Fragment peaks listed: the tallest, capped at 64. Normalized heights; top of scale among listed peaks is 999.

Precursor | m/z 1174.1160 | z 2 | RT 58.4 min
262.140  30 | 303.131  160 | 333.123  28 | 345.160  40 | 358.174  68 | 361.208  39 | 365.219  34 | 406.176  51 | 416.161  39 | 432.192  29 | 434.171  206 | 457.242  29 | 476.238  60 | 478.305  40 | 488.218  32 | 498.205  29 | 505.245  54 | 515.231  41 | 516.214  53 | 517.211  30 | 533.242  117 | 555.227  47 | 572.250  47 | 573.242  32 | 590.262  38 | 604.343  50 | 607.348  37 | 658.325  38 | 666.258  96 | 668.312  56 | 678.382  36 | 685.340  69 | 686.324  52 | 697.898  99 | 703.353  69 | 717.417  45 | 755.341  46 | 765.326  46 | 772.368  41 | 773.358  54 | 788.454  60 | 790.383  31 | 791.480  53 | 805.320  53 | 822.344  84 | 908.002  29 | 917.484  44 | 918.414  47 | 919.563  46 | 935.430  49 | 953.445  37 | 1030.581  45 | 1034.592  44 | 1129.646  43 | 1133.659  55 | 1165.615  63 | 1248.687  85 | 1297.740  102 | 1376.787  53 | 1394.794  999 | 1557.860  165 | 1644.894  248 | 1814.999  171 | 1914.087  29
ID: TSNMVGLSYPPAVIEALKDVDK [secure, 99%]
Mods: none | Monoisotopic mass: 2346.2141 Da | Mass error: +1.4 ppm | Bond coverage: 15 of 21 | Protein: Dual specificity calcium/calmodulin-dependent 3',5'-cyclic nucleotide phosphodiesterase 1C (PDE1C, Q14123) | Protein positions: 147-168 | Stretches of unproven order: T1-N3, P11-A12, I14-E15, L17-K18, D21-K22
Ions assigned: 262.140 y2; 361.208 y3; 476.238 y4; 717.417 y6; 788.454 y7; 1030.581 y9; 1129.646 y10; 1297.740 y12; 1394.794 y13; 697.898 y13²⁺; 1557.860 y14; 1644.894 y15; 1814.999 y17; 908.002 y17²⁺; 303.131 b3; 434.171 b4; 533.242 b5; 590.262 b6; 703.353 b7; 790.383 b8; 953.445 b9; 1376.787 y13-H2O; 416.161 b4-H2O; 515.231 b5-H2O; 516.214 b5-NH3; 572.250 b6-H2O; 573.242 b6-NH3; 685.340 b7-H2O; 686.324 b7-NH3; 772.368 b8-H2O; 773.358 b8-NH3; 935.430 b9-H2O; 406.176 a4; 505.245 a5; 1165.615 precursor-NH3²⁺; 333.123 SNM internal; 345.160 NMV internal; 365.219 PPAV internal; 432.192 SNMV internal; 478.305 PPAVI internal; 607.348 PPAVIE internal

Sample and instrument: The sample derives from Homo sapiens. The enzyme used for digestion was trypsin. Fragmented using HCD.